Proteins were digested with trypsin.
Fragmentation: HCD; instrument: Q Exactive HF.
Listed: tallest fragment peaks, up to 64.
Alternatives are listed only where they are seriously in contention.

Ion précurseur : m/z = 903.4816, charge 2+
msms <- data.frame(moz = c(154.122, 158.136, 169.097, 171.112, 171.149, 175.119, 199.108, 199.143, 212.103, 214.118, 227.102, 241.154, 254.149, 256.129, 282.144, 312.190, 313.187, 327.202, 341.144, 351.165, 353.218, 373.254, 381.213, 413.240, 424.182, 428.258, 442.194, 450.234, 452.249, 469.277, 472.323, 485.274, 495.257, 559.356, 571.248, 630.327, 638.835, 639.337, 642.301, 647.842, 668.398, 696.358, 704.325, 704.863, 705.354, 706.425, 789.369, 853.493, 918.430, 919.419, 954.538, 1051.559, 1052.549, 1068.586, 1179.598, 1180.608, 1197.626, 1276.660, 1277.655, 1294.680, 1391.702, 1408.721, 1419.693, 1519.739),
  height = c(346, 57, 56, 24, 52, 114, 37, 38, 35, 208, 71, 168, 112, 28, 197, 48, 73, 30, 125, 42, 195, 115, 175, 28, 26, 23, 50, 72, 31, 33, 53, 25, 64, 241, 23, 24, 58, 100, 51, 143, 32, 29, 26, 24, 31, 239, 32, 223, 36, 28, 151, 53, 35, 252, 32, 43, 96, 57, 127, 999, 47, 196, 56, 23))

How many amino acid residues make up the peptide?
It has 15 residues.

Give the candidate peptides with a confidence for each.
QAVVNPENTFFSVK(+70.04)R (0.90)

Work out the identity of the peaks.
1294.680 -> y10; 1068.586 -> y8; 559.356 -> y4; 706.425 -> y5; 853.493 -> y6; 214.118 -> VN internal; 282.144 -> b3-NH3; 1408.721 -> y11; 381.213 -> b4-NH3; 954.538 -> y7; 647.842 -> y10(2+); 1277.655 -> y10-NH3; 341.144 -> NPE internal; 373.254 -> y2; 175.119 -> y1; 1197.626 -> y9; 313.187 -> VVN internal; 227.102 -> PE internal; 495.257 -> b5-NH3; 638.835 -> y10-H2O(2+); 1276.660 -> y10-H2O; 1051.559 -> y8-NH3; 472.323 -> y3; 171.149 -> VV-CO internal; 442.194 -> PENT internal; 1391.702 -> y11-NH3; 1180.608 -> y9-NH3; 199.143 -> VV internal; 199.108 -> PE-CO internal; 212.103 -> NP internal; 696.358 -> y11-NH3(2+); 704.863 -> y11(2+); 171.112 -> AV internal

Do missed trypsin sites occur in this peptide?
None were missed.

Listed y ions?
y1, y2, y3, y4, y5, y6, y7, y8, y9, y10 and y11.

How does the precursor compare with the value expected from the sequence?
m/z (calc) = 903.4809; error = +0.8 ppm.